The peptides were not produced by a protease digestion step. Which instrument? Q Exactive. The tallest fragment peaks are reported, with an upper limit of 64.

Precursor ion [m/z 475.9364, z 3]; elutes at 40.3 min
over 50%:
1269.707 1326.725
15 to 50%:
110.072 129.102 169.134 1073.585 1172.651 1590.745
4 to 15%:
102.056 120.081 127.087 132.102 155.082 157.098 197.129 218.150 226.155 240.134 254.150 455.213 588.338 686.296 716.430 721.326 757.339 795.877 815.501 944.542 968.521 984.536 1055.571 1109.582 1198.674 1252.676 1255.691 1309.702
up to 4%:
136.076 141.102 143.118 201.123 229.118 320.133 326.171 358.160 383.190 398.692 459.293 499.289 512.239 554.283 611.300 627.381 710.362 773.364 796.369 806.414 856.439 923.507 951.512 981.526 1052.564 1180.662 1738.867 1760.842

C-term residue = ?
Alanine, A.

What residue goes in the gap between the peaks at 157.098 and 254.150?
Observed 97.052, residue mass 97.053, matched to proline (P).

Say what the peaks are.
218.150 y2+
459.293 y4+
588.338 y5+
716.430 y6+
815.501 y7+
944.542 y8+
1073.585 y9+
1172.651 y10+
1269.707 y11+
1326.725 y12+
157.098 b2+
254.150 b3+
611.300 b6+
201.123 y2-NH3+
1055.571 y9-H2O+
1252.676 y11-NH3+
1309.702 y12-NH3+
129.102 a2+
226.155 a3+
127.087 int GP-CO
155.082 int GP
169.134 int PV-CO
197.129 int PV
229.118 int VE
326.171 int PVE
358.160 int VEE
383.190 int GPVE
455.213 int PVEE
499.289 int KELQ
554.283 int PVEEV
102.056 imm E

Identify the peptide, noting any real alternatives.
1) VGPVEEVKELQKA, 99%

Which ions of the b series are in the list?
b2, b3 and b6.